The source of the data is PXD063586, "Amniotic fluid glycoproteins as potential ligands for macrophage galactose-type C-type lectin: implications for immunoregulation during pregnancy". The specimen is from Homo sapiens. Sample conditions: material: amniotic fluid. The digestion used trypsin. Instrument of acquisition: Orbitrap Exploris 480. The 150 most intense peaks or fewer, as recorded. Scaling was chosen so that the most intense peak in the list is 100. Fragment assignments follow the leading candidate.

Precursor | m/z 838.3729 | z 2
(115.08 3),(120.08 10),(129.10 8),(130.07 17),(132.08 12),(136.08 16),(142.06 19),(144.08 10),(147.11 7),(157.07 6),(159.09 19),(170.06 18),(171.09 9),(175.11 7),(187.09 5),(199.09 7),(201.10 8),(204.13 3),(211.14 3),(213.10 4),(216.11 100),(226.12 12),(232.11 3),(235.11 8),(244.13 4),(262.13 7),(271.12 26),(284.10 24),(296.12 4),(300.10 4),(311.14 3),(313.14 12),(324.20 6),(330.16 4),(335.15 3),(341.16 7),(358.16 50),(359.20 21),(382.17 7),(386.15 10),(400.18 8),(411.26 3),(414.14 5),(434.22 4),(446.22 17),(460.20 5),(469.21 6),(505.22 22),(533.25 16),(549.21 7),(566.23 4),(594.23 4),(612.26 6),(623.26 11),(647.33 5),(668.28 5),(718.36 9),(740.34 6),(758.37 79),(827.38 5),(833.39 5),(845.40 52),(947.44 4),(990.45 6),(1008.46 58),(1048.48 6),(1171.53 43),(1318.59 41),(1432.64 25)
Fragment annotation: 147.11 y1; 446.22 y4; 533.25 y5; 758.37 y7; 845.40 y8; 1008.46 y9; 1171.53 y10; 1318.59 y11; 1432.64 y12; 505.22 b3; 668.28 b4; 244.13 y2-H2O; 990.45 y9-H2O; 216.11 a1; 311.14 internal-FY; 400.18 internal-SPQS; 612.26 internal-PQSSPD; 120.08 immonium F; 136.08 immonium Y; 159.09 immonium W
Proposed sequence: (cam)-WNFYYSPQSSPDK [fairly high, 90%]
Calculated mass: 1674.7314 Da
Mass error: -0.1 ppm
Bond coverage: 9 of 12
Protein match: Apolipoprotein B-100 (APOB, P04114)
Location: 4022-4034
Protein's organism: Homo sapiens
Precursor neutral mass: 1674.731 Da
Order not shown by the fragments: P7-Q8, S10-D12